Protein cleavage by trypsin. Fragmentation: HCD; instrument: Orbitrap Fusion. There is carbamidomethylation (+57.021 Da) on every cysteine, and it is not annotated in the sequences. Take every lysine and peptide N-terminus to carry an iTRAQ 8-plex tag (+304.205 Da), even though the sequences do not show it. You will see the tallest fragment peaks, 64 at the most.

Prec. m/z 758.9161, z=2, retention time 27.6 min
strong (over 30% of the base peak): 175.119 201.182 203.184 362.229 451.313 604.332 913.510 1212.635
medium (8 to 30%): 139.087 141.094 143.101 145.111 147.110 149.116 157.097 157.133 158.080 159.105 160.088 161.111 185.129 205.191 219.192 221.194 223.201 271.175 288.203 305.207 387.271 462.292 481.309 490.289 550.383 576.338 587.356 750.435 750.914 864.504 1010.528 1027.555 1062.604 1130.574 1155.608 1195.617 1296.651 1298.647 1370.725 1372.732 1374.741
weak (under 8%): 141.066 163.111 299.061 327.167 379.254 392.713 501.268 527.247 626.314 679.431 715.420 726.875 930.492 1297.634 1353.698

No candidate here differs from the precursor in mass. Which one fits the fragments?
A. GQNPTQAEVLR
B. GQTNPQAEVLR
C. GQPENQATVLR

A. Matching the b and y ions to the spectrum gives 13 for A, 11 for B and 10 for C.

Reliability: 99%
Fragment assignments: y1 = 175.119, y2 = 288.203, y3 = 387.271, y5 = 587.356, y6 = 715.420, y8 = 913.510, y9 = 1027.555, y10 = 1155.608, b1 = 362.229, b2 = 490.289, b3 = 604.332, b6 = 930.492, b8 = 1130.574, y2-NH3 = 271.175, y9-NH3 = 1010.528, b9-NH3 = 1212.635, a2 = 462.292, a3 = 576.338, int. PTQ = 327.167, int. PTQAE = 527.247, int. PTQAEV = 626.314